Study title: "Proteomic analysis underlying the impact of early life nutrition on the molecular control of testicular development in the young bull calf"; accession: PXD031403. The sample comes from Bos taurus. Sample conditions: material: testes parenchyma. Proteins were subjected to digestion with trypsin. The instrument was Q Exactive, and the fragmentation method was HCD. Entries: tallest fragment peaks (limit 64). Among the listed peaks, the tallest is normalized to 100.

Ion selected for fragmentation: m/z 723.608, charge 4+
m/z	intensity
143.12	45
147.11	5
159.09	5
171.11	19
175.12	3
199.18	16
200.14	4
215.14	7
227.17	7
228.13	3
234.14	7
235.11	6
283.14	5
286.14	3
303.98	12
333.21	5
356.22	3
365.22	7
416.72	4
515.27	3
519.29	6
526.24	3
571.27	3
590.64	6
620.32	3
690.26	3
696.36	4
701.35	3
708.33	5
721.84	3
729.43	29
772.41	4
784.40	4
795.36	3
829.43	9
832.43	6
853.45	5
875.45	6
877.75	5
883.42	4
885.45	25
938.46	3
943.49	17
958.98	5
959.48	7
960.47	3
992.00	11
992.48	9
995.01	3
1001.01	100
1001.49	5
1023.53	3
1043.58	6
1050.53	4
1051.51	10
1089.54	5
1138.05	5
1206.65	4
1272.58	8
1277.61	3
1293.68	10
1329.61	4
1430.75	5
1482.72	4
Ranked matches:
1. LLEDFGDGGAFPEIHVAQYPLDM[+15.9949]GRK (highly likely)
Mods: oxidation on M23
Formula: C130H195N33O40S
Theoretical neutral mass: 2890.3960 Da
Share of listed intensity explained: 23%
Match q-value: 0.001
Precursor neutral mass: 2890.403 Da
Peaks accounted for:
143.12	45	n/a
147.11	5	y1
159.09	5	n/a
171.11	19	n/a
175.12	3	n/a
199.18	16	a2
200.14	4	n/a
215.14	7	n/a
227.17	7	b2
228.13	3	n/a
234.14	7	n/a
235.11	6	n/a
283.14	5	n/a
286.14	3	n/a
303.98	12	n/a
333.21	5	n/a
356.22	3	b3
365.22	7	n/a
416.72	4	y7++
515.27	3	y13+++
519.29	6	n/a
526.24	3	n/a
571.27	3	n/a
590.64	6	y15+++
620.32	3	n/a
690.26	3	n/a
696.36	4	n/a
701.35	3	y19+++
708.33	5	n/a
721.84	3	n/a
729.43	29	n/a
772.41	4	y13++
784.40	4	n/a
795.36	3	n/a
829.43	9	n/a
832.43	6	y7
853.45	5	y15-CH4SO++
875.45	6	n/a
877.75	5	n/a
883.42	4	n/a
885.45	25	y15++
938.46	3	n/a
943.49	17	n/a
958.98	5	y16++
959.48	7	y16++ isotope
960.47	3	n/a
992.00	11	n/a
992.48	9	n/a
995.01	3	n/a
1001.01	100	n/a
1001.49	5	n/a
1023.53	3	n/a
1043.58	6	n/a
1050.53	4	n/a
1051.51	10	y19++
1089.54	5	n/a
1138.05	5	n/a
1206.65	4	n/a
1272.58	8	n/a
1277.61	3	n/a
1293.68	10	y11
1329.61	4	n/a
1430.75	5	y12
1482.72	4	n/a
Probably mixed in: AVDDLNLHSYSNLPIWVSK/3 at m/z 724.38, with b2 171.11, y2 234.14, b3 286.14, y3 333.21, y4 519.29, y6 729.43, y9 1043.58, y10 1206.65, b12 1329.61